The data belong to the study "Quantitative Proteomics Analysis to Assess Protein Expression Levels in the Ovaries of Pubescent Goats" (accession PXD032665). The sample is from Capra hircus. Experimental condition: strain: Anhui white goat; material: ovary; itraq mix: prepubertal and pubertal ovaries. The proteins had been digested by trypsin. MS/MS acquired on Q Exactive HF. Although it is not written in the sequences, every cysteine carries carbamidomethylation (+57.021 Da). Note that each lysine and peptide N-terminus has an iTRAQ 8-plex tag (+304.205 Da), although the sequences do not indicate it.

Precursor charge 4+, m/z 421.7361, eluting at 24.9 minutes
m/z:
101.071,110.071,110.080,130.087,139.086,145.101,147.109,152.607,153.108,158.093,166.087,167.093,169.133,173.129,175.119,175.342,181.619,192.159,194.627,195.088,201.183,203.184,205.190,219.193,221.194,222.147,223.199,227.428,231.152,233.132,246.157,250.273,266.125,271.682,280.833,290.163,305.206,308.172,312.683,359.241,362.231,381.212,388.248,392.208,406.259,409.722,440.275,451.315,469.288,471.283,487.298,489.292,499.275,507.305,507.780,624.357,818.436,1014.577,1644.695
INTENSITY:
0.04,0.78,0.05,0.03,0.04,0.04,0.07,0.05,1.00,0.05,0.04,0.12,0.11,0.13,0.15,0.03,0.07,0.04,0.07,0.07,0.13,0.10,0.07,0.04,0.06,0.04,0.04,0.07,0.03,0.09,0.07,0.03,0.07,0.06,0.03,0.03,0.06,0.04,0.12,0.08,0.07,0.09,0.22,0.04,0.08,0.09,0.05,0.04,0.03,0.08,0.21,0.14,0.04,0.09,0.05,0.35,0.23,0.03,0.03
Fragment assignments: 175.119 [y1], 246.157 [y2], 359.241 [y3], 487.298 [y4], 624.357 [y5], 312.683 [y5 2+], 381.212 [y6 2+], 818.436 [y7], 409.722 [y7 2+], 406.259 [b1], 507.305 [b2], 158.093 [y1-NH3], 469.288 [y4-H2O], 489.292 [b2-H2O], 167.093 [internal GH-CO], 195.088 [internal GH], 266.125 [internal HQ], 308.172 [internal IGH], 101.071 [immonium Q], 110.071 [immonium H]
Best match: TTVM[Oxidation]IGHHQLAR
Probability correct: 99%
Calculated mass: 1682.9193 Da
Precursor error: -2.4 ppm
Share of listed intensity explained: 47%
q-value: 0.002